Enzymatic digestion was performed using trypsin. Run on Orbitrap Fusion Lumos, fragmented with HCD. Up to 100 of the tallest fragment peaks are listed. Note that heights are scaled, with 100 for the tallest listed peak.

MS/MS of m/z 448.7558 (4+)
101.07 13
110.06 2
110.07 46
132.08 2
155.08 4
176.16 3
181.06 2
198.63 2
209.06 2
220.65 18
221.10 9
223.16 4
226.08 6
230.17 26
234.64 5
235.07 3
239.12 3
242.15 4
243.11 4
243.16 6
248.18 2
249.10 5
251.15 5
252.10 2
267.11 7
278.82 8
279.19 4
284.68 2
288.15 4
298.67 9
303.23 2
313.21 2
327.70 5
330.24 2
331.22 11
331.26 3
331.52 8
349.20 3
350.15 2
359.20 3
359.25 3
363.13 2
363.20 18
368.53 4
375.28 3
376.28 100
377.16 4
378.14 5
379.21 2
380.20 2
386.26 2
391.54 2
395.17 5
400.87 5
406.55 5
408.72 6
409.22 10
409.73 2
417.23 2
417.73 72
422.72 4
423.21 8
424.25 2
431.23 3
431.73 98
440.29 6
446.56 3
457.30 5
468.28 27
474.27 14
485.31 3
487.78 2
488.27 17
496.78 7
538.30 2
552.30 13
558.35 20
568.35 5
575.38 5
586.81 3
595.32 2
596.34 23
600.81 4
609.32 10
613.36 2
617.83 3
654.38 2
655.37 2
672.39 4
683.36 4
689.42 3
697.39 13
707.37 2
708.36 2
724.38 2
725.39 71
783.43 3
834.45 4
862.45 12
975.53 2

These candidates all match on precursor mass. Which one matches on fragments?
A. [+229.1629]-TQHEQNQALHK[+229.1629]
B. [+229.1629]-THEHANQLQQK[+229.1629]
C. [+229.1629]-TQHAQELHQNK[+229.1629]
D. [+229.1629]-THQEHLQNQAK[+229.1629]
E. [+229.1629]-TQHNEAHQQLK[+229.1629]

Result: D, [+229.1629]-THQEHLQNQAK[+229.1629]. Count of matched b and y ions: 6 for A, 4 for B, 4 for C, 19 for D and 4 for E.

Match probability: 0.99
Peak labels: immonium Q 101.07 | immonium H 110.07 | internal HL-CO 223.16 | cleaved tag 230.17 | b2²⁺ 234.64 | internal EH-CO 239.12 | internal LQ 242.15 | internal QN 243.11 | internal EH-H2O 249.10 | internal HL 251.15 | internal EH 267.11 | b5³⁺ 288.15 | b3²⁺ 298.67 | a1 303.23 | b1 331.22 | y1-NH3 359.25 | b4²⁺ 363.20 | b7³⁺ 368.53 | y1 376.28 | internal HQE-H2O 377.16 | internal HLQ 379.21 | internal EHL 380.20 | internal HQE 395.17 | b8³⁺ 406.55 | b5-H2O²⁺ 422.72 | b5-NH3²⁺ 423.21 | b5²⁺ 431.73 | a2 440.29 | b2 468.28 | b6²⁺ 488.27 | b7²⁺ 552.30 | y3-NH3 558.35 | a3 568.35 | y3 575.38 | b3 596.34 | b8-NH3²⁺ 600.81 | b8²⁺ 609.32 | y4-NH3 672.39 | y4 689.42 | a4 697.39 | b4-H2O 707.37 | b4-NH3 708.36 | b4 725.39 | a5 834.45 | b5 862.45 | b6 975.53